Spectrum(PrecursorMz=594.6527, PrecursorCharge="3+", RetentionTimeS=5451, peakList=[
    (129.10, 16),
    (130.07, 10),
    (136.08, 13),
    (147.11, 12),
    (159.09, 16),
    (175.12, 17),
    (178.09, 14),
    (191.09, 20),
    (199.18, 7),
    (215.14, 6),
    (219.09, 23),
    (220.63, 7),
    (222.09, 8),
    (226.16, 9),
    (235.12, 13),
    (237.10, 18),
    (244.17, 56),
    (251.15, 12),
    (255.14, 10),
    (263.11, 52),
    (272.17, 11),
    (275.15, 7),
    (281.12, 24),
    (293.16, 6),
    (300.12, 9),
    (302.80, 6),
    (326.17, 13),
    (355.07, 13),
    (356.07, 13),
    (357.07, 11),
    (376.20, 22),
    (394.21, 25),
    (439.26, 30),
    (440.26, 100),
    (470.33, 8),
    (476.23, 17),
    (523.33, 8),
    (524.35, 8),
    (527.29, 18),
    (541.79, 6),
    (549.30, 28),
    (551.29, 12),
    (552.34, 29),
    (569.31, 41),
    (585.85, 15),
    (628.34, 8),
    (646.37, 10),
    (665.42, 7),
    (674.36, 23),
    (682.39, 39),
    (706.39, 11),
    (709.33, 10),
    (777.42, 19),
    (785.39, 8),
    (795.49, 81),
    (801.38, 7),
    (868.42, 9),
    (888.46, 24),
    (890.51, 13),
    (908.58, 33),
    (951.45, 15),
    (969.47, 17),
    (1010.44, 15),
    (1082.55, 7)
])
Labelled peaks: none made
Sequence: none found
Measured neutral mass: 1780.936 Da

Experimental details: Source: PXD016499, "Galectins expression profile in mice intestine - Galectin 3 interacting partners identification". The sample was obtained from Mus musculus. The sample: strain: C57BL/6; material: jejunum enterocytes. The proteins were cleaved with trypsin. The technique used to fragment the peptides was HCD.